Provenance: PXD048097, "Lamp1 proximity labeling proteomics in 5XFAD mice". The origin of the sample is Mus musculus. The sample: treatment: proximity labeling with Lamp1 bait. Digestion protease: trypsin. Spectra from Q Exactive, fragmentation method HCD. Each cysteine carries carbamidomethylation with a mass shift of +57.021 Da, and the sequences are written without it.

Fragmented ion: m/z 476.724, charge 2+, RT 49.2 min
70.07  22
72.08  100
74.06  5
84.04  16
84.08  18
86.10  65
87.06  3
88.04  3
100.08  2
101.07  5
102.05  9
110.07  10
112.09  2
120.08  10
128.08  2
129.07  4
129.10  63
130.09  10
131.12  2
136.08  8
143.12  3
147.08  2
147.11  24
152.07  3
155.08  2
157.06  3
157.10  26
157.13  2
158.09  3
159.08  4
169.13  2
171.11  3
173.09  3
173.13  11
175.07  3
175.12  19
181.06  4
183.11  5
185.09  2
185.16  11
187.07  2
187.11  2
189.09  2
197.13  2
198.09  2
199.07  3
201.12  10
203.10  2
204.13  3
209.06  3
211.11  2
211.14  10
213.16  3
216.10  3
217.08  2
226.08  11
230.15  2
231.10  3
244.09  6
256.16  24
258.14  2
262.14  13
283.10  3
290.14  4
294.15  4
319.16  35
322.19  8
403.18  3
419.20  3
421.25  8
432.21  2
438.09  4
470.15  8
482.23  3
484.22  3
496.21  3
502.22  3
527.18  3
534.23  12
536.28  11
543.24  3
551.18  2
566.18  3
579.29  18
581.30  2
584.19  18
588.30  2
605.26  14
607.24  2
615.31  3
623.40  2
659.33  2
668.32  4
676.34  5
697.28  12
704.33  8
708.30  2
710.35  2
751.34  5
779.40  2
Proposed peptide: SVSEMASNK (confidence 90%)
Chemical formula: C37H65N11O16S
Calculated monoisotopic mass: 951.4331 Da
Share of listed intensity explained: 33%
Bond coverage: 5 of 8
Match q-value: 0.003
Observed mass: 951.433 Da
Residues whose order the peaks leave open: S1-V2, S3-E4, S7-N8
Peak assignments: 72.08 = immonium V, 84.04 = immonium E-H2O, 84.08 = immonium K-NH3, 87.06 = immonium N, 102.05 = immonium E, 129.10 = y1-H2O, 130.09 = y1-NH3, 147.11 = y1, 187.11 = b2, 403.18 = b4, 534.23 = b5, 605.26 = b6